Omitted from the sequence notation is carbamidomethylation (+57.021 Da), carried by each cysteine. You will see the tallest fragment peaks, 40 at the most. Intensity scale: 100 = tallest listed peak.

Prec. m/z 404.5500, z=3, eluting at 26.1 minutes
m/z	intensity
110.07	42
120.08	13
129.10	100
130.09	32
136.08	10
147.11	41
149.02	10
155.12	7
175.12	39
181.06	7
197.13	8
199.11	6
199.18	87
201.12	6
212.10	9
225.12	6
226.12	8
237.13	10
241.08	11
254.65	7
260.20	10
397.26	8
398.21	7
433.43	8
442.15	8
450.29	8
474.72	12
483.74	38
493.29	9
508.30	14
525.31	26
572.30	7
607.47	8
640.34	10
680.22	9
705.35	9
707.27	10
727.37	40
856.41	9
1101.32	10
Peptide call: LIQESDQHLK with an M+1 precursor
How sure: 85%
Chemical formula: C52H87N15O18; Intensity explained: 66%; Bond coverage: 7 of 9; Protein: Transcription elongation regulator 1 (TCERG1, O14776); Location: 1036-1045; Taxon: Homo sapiens; Precursor neutral mass: 1210.628 Da (M+1 peak)
Ion assignments: 110.07 = imm(H); 129.10 = y1-H2O; 130.09 = y1-NH3; 147.11 = y1; 199.18 = a2; 254.65 = y4-NH3 2+; 260.20 = y2; 397.26 = y3; 398.21 = precursor-H2O 3+; 483.74 = y8-H2O 2+; 508.30 = y4-NH3; 525.31 = y4; 640.34 = y5; 727.37 = y6; 856.41 = y7

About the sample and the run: Sample source (organism): Homo sapiens. Cleaved with trypsin. The technique used to fragment the peptides was HCD.